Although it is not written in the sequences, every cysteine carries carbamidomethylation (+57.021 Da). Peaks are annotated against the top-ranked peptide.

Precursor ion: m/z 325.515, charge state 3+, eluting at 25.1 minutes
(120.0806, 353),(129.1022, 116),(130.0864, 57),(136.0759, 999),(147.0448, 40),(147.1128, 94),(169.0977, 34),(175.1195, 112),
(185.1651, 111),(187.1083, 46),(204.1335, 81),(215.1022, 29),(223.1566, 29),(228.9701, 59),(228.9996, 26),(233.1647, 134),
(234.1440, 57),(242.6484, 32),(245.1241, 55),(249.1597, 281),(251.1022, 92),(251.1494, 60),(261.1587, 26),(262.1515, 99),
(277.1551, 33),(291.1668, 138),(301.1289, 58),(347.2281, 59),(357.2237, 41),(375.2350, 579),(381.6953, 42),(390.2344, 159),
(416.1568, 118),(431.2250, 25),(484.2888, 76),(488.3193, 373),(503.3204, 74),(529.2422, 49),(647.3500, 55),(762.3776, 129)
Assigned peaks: 129.1022: y1-H2O; 130.0864: y1-NH3; 136.0759: imm(Y); 147.1128: y1; 185.1651: a2; 234.1440: y2; 242.6484: y4++; 347.2281: y3; 381.6953: y6++; 416.1568: int. DYH; 431.2250: y7++; 484.2888: y4; 529.2422: int. DYHL; 647.3500: y5; 762.3776: y6
Interpretation: LVDYHLSK (secure, 99%)
Chemical formula: C45H71N11O13
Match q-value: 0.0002
Neutral mass: 973.523 Da
Stretches of unproven order: none

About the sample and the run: Conditions of this sample: organism: Metallosphaera javensis; material: whole cells; treatment: none (host monoculture). Cleavage enzyme: trypsin. The instrument in this experiment was Orbitrap Exploris 480; ions were fragmented by HCD.